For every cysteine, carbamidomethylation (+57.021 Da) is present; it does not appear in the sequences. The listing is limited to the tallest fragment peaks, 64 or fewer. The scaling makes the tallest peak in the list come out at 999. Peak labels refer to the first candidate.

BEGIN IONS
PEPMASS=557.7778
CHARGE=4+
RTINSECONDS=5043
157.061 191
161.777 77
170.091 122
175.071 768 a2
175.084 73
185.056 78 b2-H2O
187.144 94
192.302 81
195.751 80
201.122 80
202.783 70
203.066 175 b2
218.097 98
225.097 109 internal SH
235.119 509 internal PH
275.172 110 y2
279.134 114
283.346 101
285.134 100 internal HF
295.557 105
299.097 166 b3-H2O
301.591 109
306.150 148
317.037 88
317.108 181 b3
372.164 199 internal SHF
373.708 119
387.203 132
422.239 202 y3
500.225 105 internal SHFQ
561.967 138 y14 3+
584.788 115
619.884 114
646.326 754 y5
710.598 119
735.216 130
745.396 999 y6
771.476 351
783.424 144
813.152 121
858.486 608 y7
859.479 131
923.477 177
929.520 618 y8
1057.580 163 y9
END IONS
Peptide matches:
  DSNMPHFQTLQAIVSHFQK | 99%
PTMs: none | Formula: C99H150N28O29S | Monoisotopic mass: 2227.0844 Da | Error: -1.0 ppm | From protein: Centrosomal protein of 70 kDa (CEP70, Q8NHQ1) | Position in protein: 457-475 | Organism: Homo sapiens | Measured neutral mass: 2227.082 Da | Residues whose order the peaks leave open: D1-S2, M4-P5, H6-L10, S15-H16, Q18-K19

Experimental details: The sample was obtained from Homo sapiens. Recorded for this sample: material: cells; extract: EGFR immunoprecipitate; method: AP-MS, Q Exactive. Protease: trypsin. The fragmentation method was HCD.